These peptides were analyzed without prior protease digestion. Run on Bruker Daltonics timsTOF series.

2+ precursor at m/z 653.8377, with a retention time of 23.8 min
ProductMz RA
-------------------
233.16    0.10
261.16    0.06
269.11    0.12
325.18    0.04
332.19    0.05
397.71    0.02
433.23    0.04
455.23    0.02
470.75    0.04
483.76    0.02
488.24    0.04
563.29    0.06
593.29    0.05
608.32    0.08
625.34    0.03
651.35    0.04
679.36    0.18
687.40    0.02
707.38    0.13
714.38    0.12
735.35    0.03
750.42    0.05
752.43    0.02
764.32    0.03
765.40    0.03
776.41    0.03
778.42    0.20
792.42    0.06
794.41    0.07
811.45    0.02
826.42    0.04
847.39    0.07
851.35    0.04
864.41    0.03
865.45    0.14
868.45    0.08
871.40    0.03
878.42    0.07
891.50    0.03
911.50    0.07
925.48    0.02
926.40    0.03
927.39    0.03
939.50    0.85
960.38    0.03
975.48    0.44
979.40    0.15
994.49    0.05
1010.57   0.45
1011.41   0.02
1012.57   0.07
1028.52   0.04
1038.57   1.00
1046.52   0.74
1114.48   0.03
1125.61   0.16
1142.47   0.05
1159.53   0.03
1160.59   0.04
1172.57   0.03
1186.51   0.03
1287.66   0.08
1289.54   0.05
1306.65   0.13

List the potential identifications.
FIAPREPGAVSY [99%]

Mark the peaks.
- a2, 233.16
- b2, 261.16
- y2, 269.11
- internal-PGAV, 325.18
- b3, 332.19
- b7-17^2, 397.71
- y9^2, 488.24
- b11^2, 563.29
- y6, 593.29
- b6, 714.38
- b7-17, 794.41
- b7, 811.45
- b8, 868.45
- y8, 878.42
- a9, 911.50
- b9, 939.50
- y9, 975.48
- a10, 1010.57
- y10-18, 1028.52
- b10, 1038.57
- y10, 1046.52
- b11, 1125.61
- parent, 1306.65

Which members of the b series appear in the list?
b2, b3, b6, b7, b8, b9, b10 and b11.